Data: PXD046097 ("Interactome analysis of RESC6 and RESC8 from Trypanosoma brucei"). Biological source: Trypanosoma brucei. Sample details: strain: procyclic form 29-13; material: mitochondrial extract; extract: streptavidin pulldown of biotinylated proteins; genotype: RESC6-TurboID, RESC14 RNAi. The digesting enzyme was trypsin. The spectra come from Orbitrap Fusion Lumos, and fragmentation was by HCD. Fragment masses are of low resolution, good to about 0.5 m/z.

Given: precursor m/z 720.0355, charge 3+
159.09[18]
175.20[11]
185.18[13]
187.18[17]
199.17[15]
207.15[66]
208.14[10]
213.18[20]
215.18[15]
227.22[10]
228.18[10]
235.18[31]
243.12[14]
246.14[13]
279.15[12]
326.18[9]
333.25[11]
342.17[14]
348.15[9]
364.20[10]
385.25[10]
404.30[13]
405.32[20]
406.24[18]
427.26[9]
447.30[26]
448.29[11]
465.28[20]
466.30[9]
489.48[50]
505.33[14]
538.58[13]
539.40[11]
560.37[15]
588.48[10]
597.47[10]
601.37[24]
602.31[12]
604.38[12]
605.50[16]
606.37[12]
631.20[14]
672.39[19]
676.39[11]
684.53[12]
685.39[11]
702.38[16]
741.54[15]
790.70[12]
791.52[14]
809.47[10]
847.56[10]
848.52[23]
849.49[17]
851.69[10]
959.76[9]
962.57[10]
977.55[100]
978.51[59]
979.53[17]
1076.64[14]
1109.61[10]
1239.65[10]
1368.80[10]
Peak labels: [(175.20, "y1"), (207.15, "a2"), (228.18, "y2-H2O"), (235.18, "b2"), (246.14, "y2"), (364.20, "b3"), (405.32, "y7 2+"), (447.30, "b4-H2O"), (448.29, "b4-H2O iso1"), (465.28, "b4"), (489.48, "y9 2+"), (560.37, "b5-H2O"), (601.37, "y5"), (602.31, "y5 iso1"), (672.39, "y6"), (741.54, "y13 2+"), (809.47, "y7"), (847.56, "y15 2+"), (962.57, "y17 2+"), (977.55, "y9"), (978.51, "y9 iso1"), (1076.64, "y10"), (1239.65, "y11"), (1368.80, "y12")]
Possible identities:
  SFETIVLEYVPAHAPEEAR	99%
Modified residues: none
Monoisotopic mass: 2157.0742 Da
Error: +4.8 ppm
Explained intensity: 53%
Bonds covered: 13 of 18
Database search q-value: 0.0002
Protein's organism: Trypanosoma brucei
Residues the ladder does not order: S1-F2, I5-V6, P11-A12, P15-E17